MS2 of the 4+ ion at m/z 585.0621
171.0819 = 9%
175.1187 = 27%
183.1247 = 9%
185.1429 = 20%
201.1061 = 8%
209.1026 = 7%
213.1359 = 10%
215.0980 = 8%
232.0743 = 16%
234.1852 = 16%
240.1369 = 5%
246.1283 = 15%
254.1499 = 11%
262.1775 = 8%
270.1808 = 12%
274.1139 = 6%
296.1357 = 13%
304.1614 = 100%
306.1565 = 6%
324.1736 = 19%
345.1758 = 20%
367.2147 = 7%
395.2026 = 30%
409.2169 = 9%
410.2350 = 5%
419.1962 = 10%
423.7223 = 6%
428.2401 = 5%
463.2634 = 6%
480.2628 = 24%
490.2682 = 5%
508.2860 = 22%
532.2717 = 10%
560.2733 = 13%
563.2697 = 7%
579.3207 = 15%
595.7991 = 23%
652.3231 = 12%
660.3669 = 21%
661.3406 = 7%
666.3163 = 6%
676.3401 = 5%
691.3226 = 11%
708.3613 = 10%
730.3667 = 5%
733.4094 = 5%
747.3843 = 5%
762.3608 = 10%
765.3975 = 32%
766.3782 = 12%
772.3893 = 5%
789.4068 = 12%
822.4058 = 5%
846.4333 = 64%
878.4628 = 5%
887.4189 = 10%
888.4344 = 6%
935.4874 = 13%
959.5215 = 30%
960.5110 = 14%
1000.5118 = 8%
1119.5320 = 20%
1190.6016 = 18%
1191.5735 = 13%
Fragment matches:
304.1614	y2
846.4333	y7
765.3975	b8
959.5215	y8
395.2026	b4
175.1187	y1
480.2628	y8^2
595.7991	y10^2
508.2860	b5
660.3669	y5
1119.5320	y9
1190.6016	y10
232.0743	int AC[Carbamidomethyl]
579.3207	b6
935.4874	b10
560.2733	y9^2
296.1357	int SHA
789.4068	y6
270.1808	int LGV
532.2717	y4
708.3613	b7
419.1962	y3
409.2169	int SHAL
209.1026	int HA
306.1565	b3-H2O
423.7223	y7^2
747.3843	b8-H2O
878.4628	b9
772.3893	y6-NH3
490.2682	b5-H2O
Top candidate: VSHALAEGLGVIAC[Carbamidomethyl]IGEKLDER (prob. 0.99)
Monoisotopic mass: 2336.2158 Da
Precursor mass error: +1.5 ppm
Matched intensity: 64%
Protein: Triosephosphate isomerase (Tpi1, P17751)
Location: 114-135
Species: Mus musculus
Measured neutral mass: 2336.219 Da
Order taken from the database: V1-A4, V11-I12

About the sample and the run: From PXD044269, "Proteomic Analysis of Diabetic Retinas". Source species: Mus musculus. Recorded for this sample: strain: C57BL/6J; material: retina; extract: global proteome (no glycan enrichment). The sample was digested using trypsin. MS used: LTQ Orbitrap Velos.